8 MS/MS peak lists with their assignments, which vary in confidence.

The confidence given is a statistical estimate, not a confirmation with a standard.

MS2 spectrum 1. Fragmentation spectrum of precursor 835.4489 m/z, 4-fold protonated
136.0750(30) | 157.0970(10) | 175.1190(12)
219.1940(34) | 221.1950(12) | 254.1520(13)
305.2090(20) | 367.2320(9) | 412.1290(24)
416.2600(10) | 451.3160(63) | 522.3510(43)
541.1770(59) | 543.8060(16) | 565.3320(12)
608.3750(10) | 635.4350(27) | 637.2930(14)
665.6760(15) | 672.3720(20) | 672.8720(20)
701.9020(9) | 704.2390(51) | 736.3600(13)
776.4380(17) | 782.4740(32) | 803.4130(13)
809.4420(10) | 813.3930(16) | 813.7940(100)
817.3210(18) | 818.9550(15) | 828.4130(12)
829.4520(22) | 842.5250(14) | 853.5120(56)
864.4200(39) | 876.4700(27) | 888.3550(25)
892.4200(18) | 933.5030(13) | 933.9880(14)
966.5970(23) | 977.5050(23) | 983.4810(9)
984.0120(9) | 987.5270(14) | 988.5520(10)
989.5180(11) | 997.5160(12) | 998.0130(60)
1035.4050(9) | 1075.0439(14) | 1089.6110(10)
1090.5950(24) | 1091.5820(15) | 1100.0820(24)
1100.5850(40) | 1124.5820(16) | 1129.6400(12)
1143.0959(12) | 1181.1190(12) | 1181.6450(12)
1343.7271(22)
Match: (+304.21)-K(+304.21)TQTFSTYADN(+0.98)QPGVLIQVFEGER as its M+1 isotope (75%); alternatively (+304.21)-K(+304.21)TQTFSTYADNQ(+0.98)PGVLIQVFEGER as its M+1 isotope (10%)
Measured neutral mass: 3337.766 Da (M+1 peak)
Peaks accounted for (best match):
* 175.1190 = y1
* 637.2930 = y5
* 736.3600 = y6
* 864.4200 = y7
* 977.5050 = y8
* 1090.5950 = y9
* 1343.7271 = y12
* 672.3720 = y12^2
* 701.9020 = b7^2
* 818.9550 = b9^2
* 876.4700 = b10^2
* 933.9880 = b11^2
* 998.0130 = b12^2
* 1075.0439 = b14^2
* 1124.5820 = b15^2
* 1181.1190 = b16^2
* 989.5180 = b12-17^2
* 367.2320 = int PGVL
* 608.3750 = int PGVLIQ
* 136.0750 = immonium Y
* 305.2090 = cleaved tag
* 672.8720 = y12^2+i

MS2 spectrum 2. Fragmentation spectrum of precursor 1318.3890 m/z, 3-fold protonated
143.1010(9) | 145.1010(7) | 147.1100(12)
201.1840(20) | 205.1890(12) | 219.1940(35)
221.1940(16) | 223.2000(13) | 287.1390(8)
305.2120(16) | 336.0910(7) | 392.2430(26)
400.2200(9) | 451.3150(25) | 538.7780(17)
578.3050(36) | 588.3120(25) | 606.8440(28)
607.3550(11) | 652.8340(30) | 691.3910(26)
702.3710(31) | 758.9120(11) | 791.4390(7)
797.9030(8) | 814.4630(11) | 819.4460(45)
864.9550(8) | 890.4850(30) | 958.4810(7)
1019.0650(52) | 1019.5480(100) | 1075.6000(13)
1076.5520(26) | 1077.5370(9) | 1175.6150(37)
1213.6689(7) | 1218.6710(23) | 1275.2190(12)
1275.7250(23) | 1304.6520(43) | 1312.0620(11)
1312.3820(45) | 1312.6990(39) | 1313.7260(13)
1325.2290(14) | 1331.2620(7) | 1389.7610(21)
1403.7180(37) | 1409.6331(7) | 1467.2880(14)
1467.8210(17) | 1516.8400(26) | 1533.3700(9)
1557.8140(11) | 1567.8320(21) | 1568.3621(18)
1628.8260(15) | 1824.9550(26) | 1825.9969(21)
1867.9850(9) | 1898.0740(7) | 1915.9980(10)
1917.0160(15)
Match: (+304.21)-SGELQAEGVEVLGTQIPVIVATEDREIFSEK(+304.21) as its M+1 isotope (65%); alternatively (+304.21)-SGELQAEGVEVLGTQ(+0.98)IPVIVATEDREIFSEK(+304.21) (20%)
Measured neutral mass: 3952.145 Da (M+1 peak)
Peaks accounted for (best match):
* 451.3150 = y1
* 814.4630 = y4
* 606.8440 = y7^2
* 1557.8140 = y10
* 1628.8260 = y11
* 1019.0650 = y15^2
* 1075.6000 = y16^2
* 1218.6710 = y19^2
* 1275.2190 = y20^2
* 1467.2880 = y24^2
* 392.2430 = b1
* 578.3050 = b3
* 691.3910 = b4
* 819.4460 = b5
* 890.4850 = b6
* 1019.5480 = b7
* 1076.5520 = b8
* 1175.6150 = b9
* 1304.6520 = b10
* 1403.7180 = b11
* 1516.8400 = b12
* 1915.9980 = b16
* 1312.0620 = parent-18^3
* 1312.3820 = parent-17^3
* 400.2200 = int LGTQ
* 305.2120 = cleaved tag
* 1275.7250 = y20^2+i
* 1917.0160 = b16+i

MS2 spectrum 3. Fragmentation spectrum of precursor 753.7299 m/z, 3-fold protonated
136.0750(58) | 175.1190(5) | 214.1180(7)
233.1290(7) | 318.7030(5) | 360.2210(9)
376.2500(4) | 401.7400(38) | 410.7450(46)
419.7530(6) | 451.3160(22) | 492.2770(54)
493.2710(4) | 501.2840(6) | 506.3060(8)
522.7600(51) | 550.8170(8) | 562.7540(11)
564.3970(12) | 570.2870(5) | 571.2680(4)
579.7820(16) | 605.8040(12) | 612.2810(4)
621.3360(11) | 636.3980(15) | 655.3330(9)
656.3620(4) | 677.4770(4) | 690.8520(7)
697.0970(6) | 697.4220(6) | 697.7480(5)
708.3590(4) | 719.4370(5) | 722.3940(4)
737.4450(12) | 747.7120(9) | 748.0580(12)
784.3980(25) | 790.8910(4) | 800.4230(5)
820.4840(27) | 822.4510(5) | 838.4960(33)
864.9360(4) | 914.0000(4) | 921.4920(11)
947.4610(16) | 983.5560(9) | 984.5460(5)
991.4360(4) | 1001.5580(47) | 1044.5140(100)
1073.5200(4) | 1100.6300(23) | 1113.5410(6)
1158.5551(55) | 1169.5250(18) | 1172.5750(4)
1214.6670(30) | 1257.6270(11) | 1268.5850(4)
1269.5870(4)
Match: (+304.21)-AFITTYVNPYYDAFIR as its M+1 isotope (99%)
Chemical formula: C102[13C]7H156N23[15N]O28 | Measured neutral mass: 2258.168 Da (M+1 peak)
Peaks accounted for:
* 175.1190 = y1
* 506.3060 = y4
* 621.3360 = y5
* 784.3980 = y6
* 947.4610 = y7
* 1044.5140 = y8
* 522.7600 = y8^2
* 1158.5551 = y9
* 579.7820 = y9^2
* 1257.6270 = y10
* 376.2500 = b1
* 636.3980 = b3
* 737.4450 = b4
* 838.4960 = b5
* 1001.5580 = b6
* 1100.6300 = b7
* 1214.6670 = b8
* 571.2680 = y9-17^2
* 719.4370 = b4-18
* 820.4840 = b5-18
* 983.5560 = b6-18
* 214.1180 = int VN
* 136.0750 = immonium Y

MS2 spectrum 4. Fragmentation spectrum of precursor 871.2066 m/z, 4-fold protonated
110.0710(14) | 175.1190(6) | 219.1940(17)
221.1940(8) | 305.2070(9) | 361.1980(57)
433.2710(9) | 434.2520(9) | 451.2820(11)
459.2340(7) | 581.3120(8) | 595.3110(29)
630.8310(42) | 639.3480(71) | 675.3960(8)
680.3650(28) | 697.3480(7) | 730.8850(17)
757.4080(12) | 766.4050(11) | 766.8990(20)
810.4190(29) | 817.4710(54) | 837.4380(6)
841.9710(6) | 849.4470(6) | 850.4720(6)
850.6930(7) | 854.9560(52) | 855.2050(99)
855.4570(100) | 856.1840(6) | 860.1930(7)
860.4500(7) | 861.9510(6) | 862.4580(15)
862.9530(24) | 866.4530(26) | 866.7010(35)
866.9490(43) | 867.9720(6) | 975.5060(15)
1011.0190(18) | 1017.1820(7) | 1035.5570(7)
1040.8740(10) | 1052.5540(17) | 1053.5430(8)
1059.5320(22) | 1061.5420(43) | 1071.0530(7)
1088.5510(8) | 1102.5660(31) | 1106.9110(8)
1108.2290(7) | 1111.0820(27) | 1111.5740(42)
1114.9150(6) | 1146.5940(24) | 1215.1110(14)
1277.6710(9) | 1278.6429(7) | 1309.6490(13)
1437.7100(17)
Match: (+304.21)-EGLM(+15.99)TTVHAVTATQQTVDGPSQK(+304.21)DWR as its M+1 isotope (90%)
Chemical formula: C135[13C]14H242N42[15N]2O49S | Measured neutral mass: 3480.797 Da (M+1 peak)
Peaks accounted for:
* 175.1190 = y1
* 361.1980 = y2
* 639.3480 = y8^2
* 975.5060 = y14^2
* 1011.0190 = y15^2
* 1061.5420 = y16^2
* 1111.0820 = y17^2
* 1146.5940 = y18^2
* 1215.1110 = y19^2
* 810.4190 = y19^3
* 434.2520 = b1
* 1052.5540 = b7
* 595.3110 = b8^2
* 630.8310 = b9^2
* 680.3650 = b10^2
* 730.8850 = b11^2
* 766.4050 = b12^2
* 1102.5660 = b18^2
* 1040.8740 = b24^3
* 757.4080 = b12-18^2
* 1278.6429 = b22-17^2
* 854.9560 = parent-64^4
* 866.4530 = parent-18^4
* 866.7010 = parent-17^4
* 110.0710 = immonium H
* 855.2050 = parent-64^4+i
* 855.4570 = parent-64^4+2i
* 866.9490 = parent-17^4+i
* 1111.5740 = y17^2+i

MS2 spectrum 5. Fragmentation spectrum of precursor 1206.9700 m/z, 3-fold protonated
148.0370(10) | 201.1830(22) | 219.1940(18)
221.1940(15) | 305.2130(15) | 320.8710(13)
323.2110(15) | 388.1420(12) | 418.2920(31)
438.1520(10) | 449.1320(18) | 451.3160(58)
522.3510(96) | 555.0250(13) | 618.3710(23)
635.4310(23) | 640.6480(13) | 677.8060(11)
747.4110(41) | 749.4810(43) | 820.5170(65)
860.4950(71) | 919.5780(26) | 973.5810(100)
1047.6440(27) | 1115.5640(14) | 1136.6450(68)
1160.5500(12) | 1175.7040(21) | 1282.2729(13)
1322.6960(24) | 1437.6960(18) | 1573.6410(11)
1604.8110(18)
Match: (+304.21)-LAEEIIYGEDM(+15.99)VTTGASNDIQQVANIAK(+304.21) as its M+1 isotope (90%); alternatively (+304.21)-LAEEIIYGEDM(+15.99)VTTGASN(+0.98)DIQQVANIAK(+304.21) (10%)
Chemical formula: C142[13C]14H257N39[15N]2O54S | Measured neutral mass: 3617.888 Da (M+1 peak)
Peaks accounted for (best match):
* 451.3160 = y1
* 522.3510 = y2
* 635.4310 = y3
* 749.4810 = y4
* 820.5170 = y5
* 919.5780 = y6
* 1047.6440 = y7
* 1175.7040 = y8
* 418.2920 = b1
* 618.3710 = b3
* 747.4110 = b4
* 860.4950 = b5
* 973.5810 = b6
* 1136.6450 = b7
* 1322.6960 = b9
* 388.1420 = int ASND
* 449.1320 = int GEDM(+15.99)

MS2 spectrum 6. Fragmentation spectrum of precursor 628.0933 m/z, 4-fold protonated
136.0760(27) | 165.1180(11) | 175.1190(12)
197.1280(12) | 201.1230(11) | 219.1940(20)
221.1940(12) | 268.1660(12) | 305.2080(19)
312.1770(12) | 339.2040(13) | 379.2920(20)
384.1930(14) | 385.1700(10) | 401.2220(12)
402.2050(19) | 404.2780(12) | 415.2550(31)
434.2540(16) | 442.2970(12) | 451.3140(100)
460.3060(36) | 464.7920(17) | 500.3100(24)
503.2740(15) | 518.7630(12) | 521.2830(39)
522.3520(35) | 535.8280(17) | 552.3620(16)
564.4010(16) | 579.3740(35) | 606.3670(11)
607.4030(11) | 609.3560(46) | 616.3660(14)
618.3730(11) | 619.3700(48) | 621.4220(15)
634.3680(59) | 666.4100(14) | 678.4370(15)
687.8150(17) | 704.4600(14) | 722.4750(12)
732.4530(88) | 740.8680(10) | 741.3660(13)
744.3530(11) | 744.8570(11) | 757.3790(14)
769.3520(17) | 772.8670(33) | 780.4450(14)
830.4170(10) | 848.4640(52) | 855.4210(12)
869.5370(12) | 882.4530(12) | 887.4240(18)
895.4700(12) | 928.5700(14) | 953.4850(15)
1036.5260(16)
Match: (+304.21)-VSAGLPVAAVVN(+0.98)C(+57.02)ADNSGAK(+304.21) (65%); alternatively (+304.21)-VSAGLPVAAVVNC(+57.02)ADNSGAK(+304.21) as its M+1 isotope (20%)
Measured neutral mass: 2508.344 Da
Peaks accounted for (best match):
* 451.3140 = y1
* 522.3520 = y2
* 579.3740 = y3
* 666.4100 = y4
* 780.4450 = y5
* 895.4700 = y6
* 404.2780 = b1
* 619.3700 = b4
* 732.4530 = b5
* 928.5700 = b7
* 704.4600 = a5
* 268.1660 = int GLP
* 305.2080 = cleaved tag

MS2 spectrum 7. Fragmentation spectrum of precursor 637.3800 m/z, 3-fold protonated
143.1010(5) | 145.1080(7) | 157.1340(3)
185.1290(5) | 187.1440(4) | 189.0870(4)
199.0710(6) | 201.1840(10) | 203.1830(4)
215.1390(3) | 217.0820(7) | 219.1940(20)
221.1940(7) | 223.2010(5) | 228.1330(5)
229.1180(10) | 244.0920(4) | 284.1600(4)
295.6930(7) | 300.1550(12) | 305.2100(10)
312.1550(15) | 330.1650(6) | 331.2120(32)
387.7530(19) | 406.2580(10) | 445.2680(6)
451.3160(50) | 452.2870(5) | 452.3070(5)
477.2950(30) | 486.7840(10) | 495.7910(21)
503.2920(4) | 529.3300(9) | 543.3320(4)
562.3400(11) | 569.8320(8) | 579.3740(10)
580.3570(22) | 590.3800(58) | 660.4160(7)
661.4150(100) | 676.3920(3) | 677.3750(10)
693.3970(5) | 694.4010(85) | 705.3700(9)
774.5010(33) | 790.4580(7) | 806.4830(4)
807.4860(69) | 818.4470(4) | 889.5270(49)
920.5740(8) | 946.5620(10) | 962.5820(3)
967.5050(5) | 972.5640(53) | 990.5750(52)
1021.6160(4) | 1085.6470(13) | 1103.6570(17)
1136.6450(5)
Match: (+304.21)-TAIAIDTIINQ(+0.98)K(+304.21) (98%)
Chemical formula: C71[13C]14H148N20[15N]2O26 | Measured neutral mass: 1909.118 Da
Peaks accounted for:
* 451.3160 = y1
* 580.3570 = y2
* 694.4010 = y3
* 807.4860 = y4
* 920.5740 = y5
* 1021.6160 = y6
* 1136.6450 = y7
* 406.2580 = b1
* 477.2950 = b2
* 590.3800 = b3
* 661.4150 = b4
* 774.5010 = b5
* 889.5270 = b6
* 990.5750 = b7
* 1103.6570 = b8
* 676.3920 = y3-18
* 677.3750 = y3-17
* 790.4580 = y4-17
* 972.5640 = b7-18
* 1085.6470 = b8-18
* 962.5820 = a7
* 157.1340 = int AI-28
* 185.1290 = int AI
* 187.1440 = int TI-28
* 189.0870 = int DT-28
* 199.0710 = int DT-18
* 215.1390 = int TI
* 217.0820 = int DT
* 228.1330 = int IN
* 229.1180 = int ID
* 244.0920 = int NQ(+0.98)
* 300.1550 = int AID
* 312.1550 = int IDT-18
* 330.1650 = int IDT
* 305.2100 = cleaved tag

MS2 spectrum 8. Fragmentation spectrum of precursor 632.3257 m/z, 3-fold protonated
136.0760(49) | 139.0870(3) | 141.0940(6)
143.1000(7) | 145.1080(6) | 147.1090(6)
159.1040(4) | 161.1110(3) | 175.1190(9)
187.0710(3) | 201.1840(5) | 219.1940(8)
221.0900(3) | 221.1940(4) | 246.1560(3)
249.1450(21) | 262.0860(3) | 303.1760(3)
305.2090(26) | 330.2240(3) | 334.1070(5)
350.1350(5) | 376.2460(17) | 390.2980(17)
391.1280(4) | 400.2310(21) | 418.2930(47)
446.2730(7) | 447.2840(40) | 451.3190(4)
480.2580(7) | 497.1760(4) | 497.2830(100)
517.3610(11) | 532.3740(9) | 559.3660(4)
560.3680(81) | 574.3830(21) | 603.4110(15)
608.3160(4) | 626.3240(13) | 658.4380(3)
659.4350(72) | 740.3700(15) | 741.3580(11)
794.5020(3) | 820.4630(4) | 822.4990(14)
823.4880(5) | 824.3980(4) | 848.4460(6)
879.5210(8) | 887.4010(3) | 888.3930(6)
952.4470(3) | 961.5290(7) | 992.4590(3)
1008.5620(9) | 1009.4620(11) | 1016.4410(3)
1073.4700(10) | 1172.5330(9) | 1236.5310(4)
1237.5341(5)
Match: (+304.21)-AALVYGQ(+0.98)M(+15.99)NEPPGAR (95%)
Chemical formula: C75[13C]7H131N22[15N]O26S | Measured neutral mass: 1893.955 Da
Peaks accounted for:
* 175.1190 = y1
* 246.1560 = y2
* 303.1760 = y3
* 400.2310 = y4
* 497.2830 = y5
* 249.1450 = y5^2
* 626.3240 = y6
* 740.3700 = y7
* 887.4010 = y8
* 1016.4410 = y9
* 1073.4700 = y10
* 1236.5310 = y11
* 376.2460 = b1
* 447.2840 = b2
* 560.3680 = b3
* 659.4350 = b4
* 822.4990 = b5
* 879.5210 = b6
* 1008.5620 = b7
* 480.2580 = y5-17
* 608.3160 = y6-18
* 952.4470 = y9-64
* 1009.4620 = y10-64
* 1172.5330 = y11-64
* 532.3740 = a3
* 794.5020 = a5
* 187.0710 = int GQ(+0.98)
* 221.0900 = int YG
* 262.0860 = int M(+15.99)N
* 334.1070 = int GQ(+0.98)M(+15.99)
* 350.1350 = int YGQ(+0.98)
* 391.1280 = int Q(+0.98)M(+15.99)N
* 136.0760 = immonium Y
* 305.2090 = cleaved tag
* 1237.5341 = y11+i

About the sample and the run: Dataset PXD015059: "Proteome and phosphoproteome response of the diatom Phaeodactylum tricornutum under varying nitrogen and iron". organism=Phaeodactylum tricornutum. Digestion protease: trypsin. Instrument: LTQ Orbitrap Velos.